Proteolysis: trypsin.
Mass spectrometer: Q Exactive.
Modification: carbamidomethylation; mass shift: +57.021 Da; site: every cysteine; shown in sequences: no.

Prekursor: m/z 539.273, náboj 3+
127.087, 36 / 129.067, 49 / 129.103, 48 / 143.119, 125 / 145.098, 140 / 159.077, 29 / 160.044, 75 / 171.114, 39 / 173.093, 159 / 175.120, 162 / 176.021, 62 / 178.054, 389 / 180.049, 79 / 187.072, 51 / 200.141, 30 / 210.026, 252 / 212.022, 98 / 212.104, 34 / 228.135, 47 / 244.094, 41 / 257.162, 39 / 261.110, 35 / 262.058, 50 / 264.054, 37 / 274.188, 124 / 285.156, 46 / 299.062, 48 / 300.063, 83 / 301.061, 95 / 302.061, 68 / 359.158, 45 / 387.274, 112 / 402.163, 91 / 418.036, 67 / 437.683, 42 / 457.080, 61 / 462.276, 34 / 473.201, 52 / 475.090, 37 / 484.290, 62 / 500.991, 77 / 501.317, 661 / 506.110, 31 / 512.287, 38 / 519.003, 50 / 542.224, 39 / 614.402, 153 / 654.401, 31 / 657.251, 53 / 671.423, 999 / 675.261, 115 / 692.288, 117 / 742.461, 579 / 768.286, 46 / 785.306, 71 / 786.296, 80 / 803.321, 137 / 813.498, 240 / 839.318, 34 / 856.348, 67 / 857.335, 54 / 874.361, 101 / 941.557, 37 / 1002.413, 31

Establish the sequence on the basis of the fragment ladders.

The precursor's neutral mass is 1614.797 Da, given m/z 539.273 and charge 3+.

y series, read from the C-terminus, beginning at water plus a proton (19.018):
y1 175.120: +156.102 = R
y2 274.188: +99.068 = V
y3 387.274: +113.086 = L/I
y4 501.317: +114.043 = N
y5 614.402: +113.085 = L/I
y6 671.423: +57.021 = G
y7 742.461: +71.038 = A
y8 813.498: +71.037 = A
y9 941.557: +128.059 = Q
Taking the last y ion from MH+ leaves 674.25 = residues left unassigned

Stepping through the b ions from the N-terminus, beginning from a proton (1.007):
b2 173.093: +172.086 = a mass that would fit A + T
b? 359.158: +186.065 = a mass that would fit W, or A + D, or E + G
b? 473.201: +114.043 = N
b? 675.261: +202.060 = a mass that would fit A + M, or D + S
b? 803.321: +128.060 = Q
b? 874.361: +71.040 = A
b? 1002.413: +128.052 = a mass that would fit Q, or A + G

From these steps alone: {172.086}{186.065}N{202.060}QAAGLNLVR. Read L as L or I.

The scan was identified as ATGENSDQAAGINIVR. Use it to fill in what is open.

AT accounts for the 172.086 gap (calc. 172.085).
GE accounts for the 186.065 gap (calc. 186.064).
SD accounts for the 202.060 gap (calc. 202.059).
Total: 1614.796 Da calculated, 1614.797 Da from the precursor.

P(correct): 99%
Fragment ions:
129.067,AG internal
143.119,GI-CO internal
145.098,a2
159.077,TG internal
171.114,GI internal
173.093,b2
175.120,y1
187.072,GE internal
200.141,IN-CO internal
212.104,b3-H2O
228.135,IN internal
244.094,EN internal
257.162,y2-NH3
274.188,y2
285.156,GIN internal
359.158,b4
387.274,y3
402.163,TGEN internal
473.201,b5
484.290,y4-NH3
501.317,y4
542.224,b6-H2O
614.402,y5
654.401,y6-NH3
657.251,b7-H2O
671.423,y6
675.261,b7
742.461,y7
785.306,b8-H2O
786.296,b8-NH3
803.321,b8
813.498,y8
856.348,b9-H2O
857.335,b9-NH3
874.361,b9
941.557,y9
1002.413,b11